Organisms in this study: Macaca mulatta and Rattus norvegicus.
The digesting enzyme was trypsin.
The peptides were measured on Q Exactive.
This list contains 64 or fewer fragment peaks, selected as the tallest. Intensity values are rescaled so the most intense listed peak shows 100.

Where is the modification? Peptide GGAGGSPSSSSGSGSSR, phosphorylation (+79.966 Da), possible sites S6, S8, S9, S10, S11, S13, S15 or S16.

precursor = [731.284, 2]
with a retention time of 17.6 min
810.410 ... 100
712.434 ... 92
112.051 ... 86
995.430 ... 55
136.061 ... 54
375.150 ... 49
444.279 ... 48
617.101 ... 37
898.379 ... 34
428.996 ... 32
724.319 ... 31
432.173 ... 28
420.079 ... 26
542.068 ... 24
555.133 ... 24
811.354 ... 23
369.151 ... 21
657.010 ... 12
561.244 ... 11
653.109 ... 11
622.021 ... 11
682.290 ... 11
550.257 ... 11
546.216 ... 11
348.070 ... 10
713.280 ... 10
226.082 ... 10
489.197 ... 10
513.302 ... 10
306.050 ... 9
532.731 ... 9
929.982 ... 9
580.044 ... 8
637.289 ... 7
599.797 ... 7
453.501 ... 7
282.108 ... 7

The ions y10 at 898.379 and y11 at 995.430 fit S6 and not S8. Localization to S6 is in line with y9 at 811.354, y10 at 898.379 and y11 at 995.430; localization to S9 is not. Checked against y8 at 724.319, y10 at 898.379 and y11 at 995.430: S6 fits, no fit for S10. Site: S6. Peptide: GGAGGS[Phospho]PSSSSGSGSSR.

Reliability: 99%
Labelled peaks:
m/z 550.257: y6
m/z 637.289: y7
m/z 724.319: y8
m/z 811.354: y9
m/z 898.379: y10
m/z 995.430: y11
m/z 532.731: y12-H3PO4 2+
m/z 561.244: y13-H3PO4 2+
m/z 369.151: b6-H3PO4
m/z 682.290: precursor-H3PO4 2+